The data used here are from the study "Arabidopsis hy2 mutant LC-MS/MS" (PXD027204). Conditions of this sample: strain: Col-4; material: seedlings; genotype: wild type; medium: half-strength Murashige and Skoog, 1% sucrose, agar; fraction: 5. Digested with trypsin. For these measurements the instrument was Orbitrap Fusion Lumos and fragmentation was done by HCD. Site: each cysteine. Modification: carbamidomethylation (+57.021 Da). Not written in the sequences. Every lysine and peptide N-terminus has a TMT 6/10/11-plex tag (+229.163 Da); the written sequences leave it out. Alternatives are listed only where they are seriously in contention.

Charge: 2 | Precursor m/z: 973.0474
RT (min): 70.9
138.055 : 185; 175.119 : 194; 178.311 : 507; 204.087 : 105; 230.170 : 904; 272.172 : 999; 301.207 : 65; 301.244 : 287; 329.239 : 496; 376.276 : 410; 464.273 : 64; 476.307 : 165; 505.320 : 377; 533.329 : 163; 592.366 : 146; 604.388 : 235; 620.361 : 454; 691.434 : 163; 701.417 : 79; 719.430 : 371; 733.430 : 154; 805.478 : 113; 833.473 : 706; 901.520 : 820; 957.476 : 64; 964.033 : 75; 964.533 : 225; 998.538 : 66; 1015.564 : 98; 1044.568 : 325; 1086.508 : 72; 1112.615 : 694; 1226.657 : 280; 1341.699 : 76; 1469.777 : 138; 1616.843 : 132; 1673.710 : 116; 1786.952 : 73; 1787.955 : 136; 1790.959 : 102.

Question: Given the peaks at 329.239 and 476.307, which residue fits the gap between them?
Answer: Difference 147.068, in line with phenylalanine (F) (residue mass 147.068).

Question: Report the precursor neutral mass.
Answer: That works out to 1944.080 Da: (m/z − 1.00728) × 2.

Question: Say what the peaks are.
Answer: whole tag (230.170), y6 (901.520), b6 (833.473), y8 (1112.615), b1 (329.239), b4 (620.361), y1 (376.276), y2 (505.320), b5 (719.430), b8 (1044.568), a1 (301.244), y9 (1226.657), y3 (604.388), precursor-NH3 2+ (964.533), b2 (476.307), b3 (533.329), a5 (691.434), y4 (733.430), a4 (592.366), y12 (1469.777), y13 (1616.843), a6 (805.478), y7 (1015.564), b5-H2O (701.417), b11 (1341.699), precursor-H2O 2+ (964.033), y7-NH3 (998.538)

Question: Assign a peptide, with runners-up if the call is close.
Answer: VFGSVNPNPAEVEK (very strong)

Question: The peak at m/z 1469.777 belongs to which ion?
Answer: Ion: y12. m/z: 1469.777. Corresponds to the last 12 residues (GSVNPNPAEVEK), charge 1+.

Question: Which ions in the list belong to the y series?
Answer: y1, y2, y3, y4, y6, y7, y8, y9, y12 and y13.

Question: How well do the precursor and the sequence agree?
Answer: The error is +4.1 ppm, given a calculated m/z of 973.0434.